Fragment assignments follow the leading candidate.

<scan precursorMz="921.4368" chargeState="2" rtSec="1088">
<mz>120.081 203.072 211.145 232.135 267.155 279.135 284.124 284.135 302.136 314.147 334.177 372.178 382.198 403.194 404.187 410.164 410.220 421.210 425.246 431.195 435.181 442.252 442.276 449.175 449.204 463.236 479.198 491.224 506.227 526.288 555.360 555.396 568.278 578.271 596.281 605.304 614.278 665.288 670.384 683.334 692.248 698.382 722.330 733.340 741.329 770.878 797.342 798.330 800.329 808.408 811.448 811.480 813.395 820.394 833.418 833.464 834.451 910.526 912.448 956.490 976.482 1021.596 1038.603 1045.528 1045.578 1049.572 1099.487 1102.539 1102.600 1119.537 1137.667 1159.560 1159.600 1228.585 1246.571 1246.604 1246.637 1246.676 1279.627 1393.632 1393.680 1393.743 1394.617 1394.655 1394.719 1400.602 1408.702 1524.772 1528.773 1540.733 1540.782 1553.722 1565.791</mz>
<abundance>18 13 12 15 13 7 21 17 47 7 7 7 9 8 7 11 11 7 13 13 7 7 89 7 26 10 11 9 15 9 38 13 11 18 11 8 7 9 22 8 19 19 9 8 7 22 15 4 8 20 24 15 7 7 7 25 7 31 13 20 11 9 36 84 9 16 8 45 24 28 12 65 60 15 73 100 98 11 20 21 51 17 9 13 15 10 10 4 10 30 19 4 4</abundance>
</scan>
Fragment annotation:
120.081 F immonium
211.145 int LP
284.124 b3-H2O
302.136 b3
334.177 int SVF
421.210 a4
425.246 y4-NH3
431.195 b4-H2O
442.276 y4
449.204 b4
555.360 y5
568.278 a5
578.271 b5-H2O
596.281 b5
665.288 b6-H2O
670.384 y6
770.878 y14^2+
797.342 b8
820.394 y15^2+
833.464 y7
912.448 prec-H2O^2+
1045.528 y9
1102.539 y10
1159.560 y11
1228.585 y12-H2O
1246.604 y12
1393.680 y13
1400.602 b13
1540.733 y14
Top hit: DSVFFSGGPDYDLPLGR (confidence 99%)
Mods: none | Monoisotopic mass: 1840.8632 Da | Precursor mass error: -2.2 ppm | Matched intensity: 46% | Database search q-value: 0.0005 | Observed mass: 1840.859 Da

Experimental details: Cleavage enzyme: trypsin. Acquisition instrument: TripleTOF 5600.